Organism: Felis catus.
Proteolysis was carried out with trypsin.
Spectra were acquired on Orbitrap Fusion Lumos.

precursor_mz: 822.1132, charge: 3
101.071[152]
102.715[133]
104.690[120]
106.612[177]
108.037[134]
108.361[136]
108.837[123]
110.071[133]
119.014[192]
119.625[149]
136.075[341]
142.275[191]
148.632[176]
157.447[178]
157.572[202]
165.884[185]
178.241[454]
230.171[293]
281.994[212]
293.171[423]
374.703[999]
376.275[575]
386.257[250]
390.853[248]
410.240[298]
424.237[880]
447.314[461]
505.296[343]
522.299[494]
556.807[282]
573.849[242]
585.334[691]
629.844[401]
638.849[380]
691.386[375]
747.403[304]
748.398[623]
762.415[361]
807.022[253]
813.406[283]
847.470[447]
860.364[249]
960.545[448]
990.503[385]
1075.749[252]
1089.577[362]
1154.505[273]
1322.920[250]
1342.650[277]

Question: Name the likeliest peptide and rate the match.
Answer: (tmt)-FAHYVITSQVVNNADEAK(tmt)
Match confidence: very strong

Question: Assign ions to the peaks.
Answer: b(4)^2 (374.70), b(5)^2 (424.24), b(3) (585.33), b(4) (748.40), y(1) (376.28), b(7)-18^2 (522.30), y(2) (447.31), b(6) (960.55), b(5) (847.47), b(3)^2 (293.17), b(9)-18^2 (629.84), y(7) (990.50), b(9)^2 (638.85), y(4) (691.39), y(8) (1089.58), y(5) (762.42), Imm-Y (136.08), whole tag (230.17), Imm-Q (101.07), Imm-H (110.07)

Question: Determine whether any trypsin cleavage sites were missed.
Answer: No, none.

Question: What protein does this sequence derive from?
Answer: Inter-alpha-trypsin inhibitor heavy chain H1 (ITIH1, A0ABI8AD18), residues 65 to 82.

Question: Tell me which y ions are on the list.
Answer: y1, y2, y4, y5, y7 and y8.

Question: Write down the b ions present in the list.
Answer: b3, b4, b5, b6 and b9.